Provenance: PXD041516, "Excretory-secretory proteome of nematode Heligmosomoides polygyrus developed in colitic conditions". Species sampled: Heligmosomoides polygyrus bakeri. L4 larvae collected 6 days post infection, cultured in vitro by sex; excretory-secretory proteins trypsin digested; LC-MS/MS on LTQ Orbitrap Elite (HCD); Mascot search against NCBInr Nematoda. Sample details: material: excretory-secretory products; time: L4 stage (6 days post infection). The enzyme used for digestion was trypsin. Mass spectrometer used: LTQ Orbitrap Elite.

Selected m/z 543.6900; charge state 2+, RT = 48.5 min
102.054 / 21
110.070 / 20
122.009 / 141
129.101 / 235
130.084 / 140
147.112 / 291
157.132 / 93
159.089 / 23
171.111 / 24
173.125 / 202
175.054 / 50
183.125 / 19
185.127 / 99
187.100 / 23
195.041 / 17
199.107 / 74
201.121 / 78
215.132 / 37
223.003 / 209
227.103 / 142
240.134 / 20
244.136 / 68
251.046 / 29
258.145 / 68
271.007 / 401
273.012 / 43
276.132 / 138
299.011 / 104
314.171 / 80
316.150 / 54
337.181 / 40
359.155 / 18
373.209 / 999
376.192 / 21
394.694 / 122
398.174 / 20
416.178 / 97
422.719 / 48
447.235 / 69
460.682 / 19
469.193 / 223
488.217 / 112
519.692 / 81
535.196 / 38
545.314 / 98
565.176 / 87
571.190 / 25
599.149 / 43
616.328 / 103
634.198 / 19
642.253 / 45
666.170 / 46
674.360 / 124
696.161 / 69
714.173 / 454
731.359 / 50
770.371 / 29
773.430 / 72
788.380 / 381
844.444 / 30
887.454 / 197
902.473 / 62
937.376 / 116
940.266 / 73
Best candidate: C[+45.9877]C[+45.9877]GDKDPEK (very strong, 99%)
Modifications: methylthio (MMTS) blocking on C1 and methylthio (MMTS) blocking on C2
Elemental formula: C40H67N11O16S4
Bond coverage: 7 of 8
Organism: Heligmosomoides polygyrus
Precursor neutral mass: 1085.365 Da
Order not fixed by the main ion series: P7-E8
Marked peaks:
102.054 / 21 immonium E
110.070 / 20 ?
122.009 / 141 a1
129.101 / 235 y1-H2O
130.084 / 140 y1-NH3
147.112 / 291 y1
157.132 / 93 ?
159.089 / 23 ?
171.111 / 24 ?
173.125 / 202 ?
175.054 / 50 ?
183.125 / 19 ?
185.127 / 99 ?
187.100 / 23 ?
195.041 / 17 ?
199.107 / 74 internal PE-CO
201.121 / 78 ?
215.132 / 37 ?
223.003 / 209 ?
227.103 / 142 internal PE
240.134 / 20 ?
244.136 / 68 ?
251.046 / 29 ?
258.145 / 68 y2-H2O
271.007 / 401 a2
273.012 / 43 ?
276.132 / 138 ?
299.011 / 104 ?
314.171 / 80 ?
316.150 / 54 ?
337.181 / 40 ?
359.155 / 18 internal DKD
373.209 / 999 y3
376.192 / 21 ?
394.694 / 122 y7^2+
398.174 / 20 ?
416.178 / 97 internal GDKD
422.719 / 48 ?
447.235 / 69 ?
460.682 / 19 y8-NH3^2+
469.193 / 223 y8^2+
488.217 / 112 ?
519.692 / 81 ?
535.196 / 38 ?
545.314 / 98 ?
565.176 / 87 ?
571.190 / 25 ?
599.149 / 43 b5
616.328 / 103 y5
634.198 / 19 ?
642.253 / 45 ?
666.170 / 46 ?
674.360 / 124 ?
696.161 / 69 b6-H2O
714.173 / 454 b6
731.359 / 50 y6
770.371 / 29 y7-H2O
773.430 / 72 ?
788.380 / 381 y7
844.444 / 30 ?
887.454 / 197 ?
902.473 / 62 ?
937.376 / 116 y8
940.266 / 73 b8